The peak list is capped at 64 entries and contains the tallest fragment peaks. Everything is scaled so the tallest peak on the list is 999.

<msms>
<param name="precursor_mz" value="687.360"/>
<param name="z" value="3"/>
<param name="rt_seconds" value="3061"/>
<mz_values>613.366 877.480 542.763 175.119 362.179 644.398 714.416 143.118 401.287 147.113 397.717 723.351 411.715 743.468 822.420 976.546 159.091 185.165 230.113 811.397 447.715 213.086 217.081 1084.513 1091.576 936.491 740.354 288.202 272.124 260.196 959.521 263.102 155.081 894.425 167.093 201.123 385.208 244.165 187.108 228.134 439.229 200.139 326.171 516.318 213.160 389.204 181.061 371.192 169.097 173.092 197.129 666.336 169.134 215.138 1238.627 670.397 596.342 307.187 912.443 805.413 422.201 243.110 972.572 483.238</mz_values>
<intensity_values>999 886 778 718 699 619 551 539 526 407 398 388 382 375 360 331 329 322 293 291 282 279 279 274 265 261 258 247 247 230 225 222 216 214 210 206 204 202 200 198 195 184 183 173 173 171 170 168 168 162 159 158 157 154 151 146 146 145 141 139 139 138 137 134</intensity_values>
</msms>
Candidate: (+57.02)-KTHNQGVFDVYTPDILR 0.70
Measured neutral mass: 2059.058 Da
Peak assignments:
mz,ion
175.119,y1
288.202,y2
401.287,y3
516.318,y4
613.366,y5
307.187,y5^2
714.416,y6
877.480,y7
976.546,y8
1091.576,y9
1238.627,y10
666.336,b5
723.351,b6
362.179,b6^2
822.420,b7
411.715,b7^2
1084.513,b9
542.763,b9^2
596.342,y5-NH3
959.521,y8-NH3
213.086,PD internal
243.110,NQ internal
263.102,FD internal
326.171,PDI internal

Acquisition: Sample origin: Escherichia coli. Protein digestion was performed with trypsin. Recorded with HCD fragmentation (instrument: Q Exactive).